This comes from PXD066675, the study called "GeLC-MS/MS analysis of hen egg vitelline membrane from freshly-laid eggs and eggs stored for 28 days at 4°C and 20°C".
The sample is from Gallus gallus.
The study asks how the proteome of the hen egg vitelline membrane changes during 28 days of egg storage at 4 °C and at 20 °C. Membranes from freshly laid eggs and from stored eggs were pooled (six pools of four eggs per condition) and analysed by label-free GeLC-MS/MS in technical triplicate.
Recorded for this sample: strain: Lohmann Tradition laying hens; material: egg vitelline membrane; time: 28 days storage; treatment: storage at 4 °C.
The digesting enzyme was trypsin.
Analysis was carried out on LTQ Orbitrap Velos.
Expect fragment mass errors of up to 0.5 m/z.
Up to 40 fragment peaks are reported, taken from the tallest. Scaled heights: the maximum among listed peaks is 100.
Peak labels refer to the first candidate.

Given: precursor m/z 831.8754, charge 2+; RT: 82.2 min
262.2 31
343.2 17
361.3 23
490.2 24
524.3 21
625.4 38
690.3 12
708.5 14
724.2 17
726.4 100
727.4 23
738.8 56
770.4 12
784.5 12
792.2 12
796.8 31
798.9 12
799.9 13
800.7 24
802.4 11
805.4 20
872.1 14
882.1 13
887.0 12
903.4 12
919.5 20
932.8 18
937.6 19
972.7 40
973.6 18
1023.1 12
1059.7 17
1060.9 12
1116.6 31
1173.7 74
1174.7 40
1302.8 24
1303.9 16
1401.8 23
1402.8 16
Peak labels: 262.2 is y2 +SR, 524.3 is y4 +FD, 625.4 is y5 +T, 726.4 is y6 +T, 972.7 is y8 +FV, 1059.7 is y9 +S, 1116.6 is y10 +G, 1173.7 is y11 +G, 1302.8 is y12 +E, 361.3 is b3 +C[Carbamidomethyl]SL, 490.2 is b4 +E, 937.6 is b9, 1401.8 is b13, 343.2 is b3-H2O, 919.5 is b9-H2O, 708.5 is y13(2+) or y6-H2O, 727.4 is y6 iso1, 973.6 is y8 iso1, 1060.9 is y9 iso1, 1174.7 is y11 iso1, 1303.9 is y12 iso1, 1402.8 is b13 iso1
Assignment: C[Carbamidomethyl]SLEGGSFVTTFDSR - very strong
Formula: C70H107N19O26S
Calculated monoisotopic mass: 1661.7355 Da
Mass error: +0.4 ppm
Explained intensity: 67%
Residues the ladder does not order: C1-L3, F8-V9, F12-D13, S14-R15